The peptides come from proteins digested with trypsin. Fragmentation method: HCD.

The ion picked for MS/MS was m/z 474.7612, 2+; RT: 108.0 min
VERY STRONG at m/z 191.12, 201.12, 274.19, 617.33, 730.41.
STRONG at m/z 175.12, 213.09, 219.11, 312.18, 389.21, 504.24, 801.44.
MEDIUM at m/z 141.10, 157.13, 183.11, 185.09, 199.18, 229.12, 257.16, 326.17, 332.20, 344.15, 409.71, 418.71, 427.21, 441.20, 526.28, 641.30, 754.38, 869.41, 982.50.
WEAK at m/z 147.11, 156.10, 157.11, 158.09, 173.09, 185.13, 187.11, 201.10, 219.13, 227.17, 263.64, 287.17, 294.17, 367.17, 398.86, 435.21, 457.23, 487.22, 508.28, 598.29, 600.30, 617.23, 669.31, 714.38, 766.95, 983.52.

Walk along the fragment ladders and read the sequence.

Precursor m/z 474.7612, charge 2+, neutral mass 947.508 Da.

y ladder from the C-terminus, baseline water + proton = 19.018:
y1 175.12: +156.10 = R
y2 274.19: +99.07 = V
y3 389.21: +115.02 = D
y4 504.24: +115.03 = D
y5 617.33: +113.09 = L/I
y6 730.41: +113.08 = L/I
y7 801.44: +71.03 = A
Subtracting the last y ion from MH+: 147.08 = F

The b ladder begins at 1.007 (a proton) and is read from the N-terminus:
b2 219.11: +218.10 = possibly A + F
b3 332.20: +113.09 = L/I

The matched peptide reads FALLDDVR and has a calculated mass of 947.508 Da. Note that the steps do not separate L from I.

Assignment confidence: 99%
Peak labels: 274.19: y2, 730.41: y6, 201.12: LD-CO internal, 617.33: y5, 191.12: a2, 219.11: b2, 801.44: y7, 504.24: y4, 175.12: y1, 389.21: y3, 199.18: LL-CO internal, 344.15: LDD internal, 229.12: LD internal, 332.20: b3, 257.16: y2-NH3, 157.13: AL-CO internal, 457.23: LLDD internal, 227.17: LL internal, 185.13: AL internal, 158.09: y1-NH3, 201.10: b2-H2O, 600.30: y5-NH3, 157.11: y1-H2O